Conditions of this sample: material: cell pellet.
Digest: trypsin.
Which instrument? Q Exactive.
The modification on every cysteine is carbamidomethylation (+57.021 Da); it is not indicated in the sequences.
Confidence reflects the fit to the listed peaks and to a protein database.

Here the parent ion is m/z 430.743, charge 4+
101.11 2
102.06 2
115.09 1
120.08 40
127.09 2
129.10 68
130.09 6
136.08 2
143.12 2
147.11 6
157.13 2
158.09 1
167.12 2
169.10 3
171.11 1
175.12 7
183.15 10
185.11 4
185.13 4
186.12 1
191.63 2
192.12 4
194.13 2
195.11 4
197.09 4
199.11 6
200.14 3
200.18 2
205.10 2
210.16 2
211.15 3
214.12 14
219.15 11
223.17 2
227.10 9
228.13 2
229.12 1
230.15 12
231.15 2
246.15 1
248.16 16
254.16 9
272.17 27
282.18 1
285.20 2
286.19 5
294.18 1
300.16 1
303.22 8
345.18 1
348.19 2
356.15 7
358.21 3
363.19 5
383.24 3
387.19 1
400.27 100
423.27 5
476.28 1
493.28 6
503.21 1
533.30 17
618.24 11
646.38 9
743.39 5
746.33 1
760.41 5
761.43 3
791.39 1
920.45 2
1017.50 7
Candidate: KVFVTKPEEFDPRK
Chance of being right: 90%
Next best: nothing close
PTMs: none
Chemical formula: C80H126N20O22
Share of listed intensity explained: 55%
Backbone bonds with an ion: 5 of 13
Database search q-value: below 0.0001
Protein match: Class II fructose-1,6-bisphosphate aldolase (fba, A0A0B7GVL6)
Neutral mass: 1718.943 Da
Peak labels:
a(1)	101.11
imm E	102.06
imm F	120.08
y(1)-H2O	129.10
y(1)-NH3	130.09
y(1)	147.11
y(3)-NH3 2+	192.12
a(2)	200.18
b(2)-H2O	210.16
b(2)-NH3	211.15
y(2)-H2O	285.20
y(2)-NH3	286.19
y(2)	303.22
internal-FVT	348.19
internal-PEE	356.15
b(3)-NH3	358.21
y(3)-NH3	383.24
y(3)	400.27
internal-PEEF	503.21
internal-PEEFD	618.24
y(7)	920.45
y(8)	1017.50
Apparently also in the isolation window: VNIGIDTK/2 at m/z 430.25, with b(2) 214.12, y(2) 248.16, y(3) 363.19, y(4) 476.28, y(5) 533.30, y(6) 646.38